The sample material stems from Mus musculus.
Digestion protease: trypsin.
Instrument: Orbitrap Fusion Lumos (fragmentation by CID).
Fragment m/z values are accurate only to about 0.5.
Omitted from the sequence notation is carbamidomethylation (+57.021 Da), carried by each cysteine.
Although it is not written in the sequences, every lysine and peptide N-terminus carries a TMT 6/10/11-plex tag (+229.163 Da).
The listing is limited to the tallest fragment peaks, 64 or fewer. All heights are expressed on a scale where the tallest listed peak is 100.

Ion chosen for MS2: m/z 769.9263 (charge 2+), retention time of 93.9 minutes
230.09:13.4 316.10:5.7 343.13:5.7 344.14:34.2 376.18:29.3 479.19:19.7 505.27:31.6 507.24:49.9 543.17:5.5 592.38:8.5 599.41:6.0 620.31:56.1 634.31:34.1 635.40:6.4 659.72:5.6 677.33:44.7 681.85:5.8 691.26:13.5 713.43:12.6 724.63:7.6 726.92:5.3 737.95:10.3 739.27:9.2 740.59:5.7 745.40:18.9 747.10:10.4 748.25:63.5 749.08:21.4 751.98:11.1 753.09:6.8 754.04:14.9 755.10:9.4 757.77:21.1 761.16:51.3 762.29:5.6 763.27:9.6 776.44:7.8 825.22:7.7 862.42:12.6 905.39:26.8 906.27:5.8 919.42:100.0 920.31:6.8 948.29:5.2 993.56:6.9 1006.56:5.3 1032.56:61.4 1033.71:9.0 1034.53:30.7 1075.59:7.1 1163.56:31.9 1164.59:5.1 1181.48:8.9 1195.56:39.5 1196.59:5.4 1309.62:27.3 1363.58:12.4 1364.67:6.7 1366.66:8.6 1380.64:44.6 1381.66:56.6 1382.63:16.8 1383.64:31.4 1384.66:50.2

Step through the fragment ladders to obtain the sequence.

A neutral mass of 1537.838 Da follows from the precursor at m/z 769.9263 with charge 2+.

Start at 19.018 (water plus a proton) and follow the y series from the C-terminus:
y1 376.18: +357.16 = K(+229.16)
y2 505.27: +129.09 = E
y3 634.31: +129.04 = E
y4 763.27: +128.96 = E
y5 862.42: +99.15 = V
y6 919.42: +57.00 = G
y7 1032.56: +113.14 = L/I
y8 1195.56: +163.00 = Y
Going from the last y ion to the whole peptide (MH+): 343.29 = N with the terminal +229.16

The b-ion series, read from the N-terminus, with a start of 1.007 (one proton):
b1 344.14: +343.13 = N with the terminal +229.16
b2 507.24: +163.10 = Y
b3 620.31: +113.07 = L/I
b4 677.33: +57.02 = G
b5 776.44: +99.11 = V
b6 905.39: +128.95 = E
b7 1034.53: +129.14 = E
b8 1163.56: +129.03 = E
From the final b ion to the full peptide (MH+, water subtracted): 357.27 = K(+229.16)

The peptide comes out as NYLGVEEEK, calculated mass 1537.839 Da. Caveat: nothing in these steps tells L from I.

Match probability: 0.99
Labelled peaks:
376.18: y1
505.27: y2
634.31: y3
763.27: y4
862.42: y5
919.42: y6
1032.56: y7
1195.56: y8
344.14: b1
507.24: b2
620.31: b3
677.33: b4
776.44: b5
905.39: b6
1034.53: b7
1163.56: b8
745.40: y4-18
316.10: a1
479.19: a2
592.38: a3
1006.56: a7
761.16: parent-18^2
635.40: y3 iso1
906.27: b6 iso1
920.31: y6 iso1
1033.71: y7 iso1
1164.59: b8 iso1
1196.59: y8 iso1